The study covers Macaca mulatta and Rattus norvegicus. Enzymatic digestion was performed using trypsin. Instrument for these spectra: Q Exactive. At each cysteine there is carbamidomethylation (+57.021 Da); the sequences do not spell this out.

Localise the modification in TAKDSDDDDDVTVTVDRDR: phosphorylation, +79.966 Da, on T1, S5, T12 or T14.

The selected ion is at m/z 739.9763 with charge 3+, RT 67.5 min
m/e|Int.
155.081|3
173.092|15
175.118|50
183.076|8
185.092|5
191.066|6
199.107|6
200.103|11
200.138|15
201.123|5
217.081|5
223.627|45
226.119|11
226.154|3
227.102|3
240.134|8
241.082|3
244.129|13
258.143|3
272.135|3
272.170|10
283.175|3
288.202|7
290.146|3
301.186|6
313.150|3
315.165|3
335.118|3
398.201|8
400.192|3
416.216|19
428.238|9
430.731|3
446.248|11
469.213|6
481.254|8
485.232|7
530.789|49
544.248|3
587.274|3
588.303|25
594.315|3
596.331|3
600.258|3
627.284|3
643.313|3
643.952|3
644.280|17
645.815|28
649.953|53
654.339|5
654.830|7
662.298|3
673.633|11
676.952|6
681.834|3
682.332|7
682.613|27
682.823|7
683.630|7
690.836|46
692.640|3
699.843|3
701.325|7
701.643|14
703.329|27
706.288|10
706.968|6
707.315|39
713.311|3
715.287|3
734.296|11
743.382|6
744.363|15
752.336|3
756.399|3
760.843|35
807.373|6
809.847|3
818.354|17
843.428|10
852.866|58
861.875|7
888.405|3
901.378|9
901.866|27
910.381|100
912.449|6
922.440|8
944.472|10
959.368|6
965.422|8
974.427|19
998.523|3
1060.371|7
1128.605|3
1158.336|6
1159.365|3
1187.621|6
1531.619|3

The modified residue is S5: TAKDS[Phospho]DDDDDVTVTVDRDR. The signal assigned to b2 at 173.092, b4 at 416.216 and y16²⁺ at 959.368 is compatible with S5 and not with T1. On the basis of y9²⁺ at 530.789, y11²⁺ at 645.815 and y13²⁺ at 760.843, the site that fits is S5, not T12. For y9²⁺ at 530.789, y11²⁺ at 645.815 and y13²⁺ at 760.843, S5 gives a match and placement on T14 gives none.

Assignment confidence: 99%
Ions assigned:
| m/z | ion |
|---|---|
| 175.118 | y1 |
| 290.146 | y2 |
| 446.248 | y3 |
| 223.627 | y3²⁺ |
| 430.731 | y7²⁺ |
| 481.254 | y8²⁺ |
| 530.789 | y9²⁺ |
| 588.303 | y10²⁺ |
| 645.815 | y11²⁺ |
| 703.329 | y12²⁺ |
| 760.843 | y13²⁺ |
| 818.354 | y14²⁺ |
| 959.368 | y16²⁺ |
| 682.613 | y17³⁺ |
| 706.288 | y18³⁺ |
| 173.092 | b2 |
| 301.186 | b3 |
| 416.216 | b4 |
| 1158.336 | b10 |
| 272.135 | y2-H2O |
| 428.238 | y3-H2O |
| 544.248 | y4-NH3 |
| 643.313 | y5-NH3 |
| 743.382 | y6-H2O |
| 744.363 | y6-NH3 |
| 843.428 | y7-NH3 |
| 944.472 | y8-NH3 |
| 752.336 | y13-NH3²⁺ |
| 809.847 | y14-NH3²⁺ |
| 852.866 | y15-H3PO4²⁺ |
| 910.381 | y16-H3PO4²⁺ |
| 974.427 | y17-H3PO4²⁺ |
| 155.081 | b2-H2O |
| 283.175 | b3-H2O |
| 398.201 | b4-H2O |
| 485.232 | b5-H3PO4 |
| 600.258 | b6-H3PO4 |
| 715.287 | b7-H3PO4 |
| 1060.371 | b10-H3PO4 |
| 707.315 | p-H3PO4³⁺ |
| 734.296 | p-NH3³⁺ |
| 200.138 | int AK |
| 201.123 | int VT |
| 244.129 | int KD |
| 315.165 | int AKD |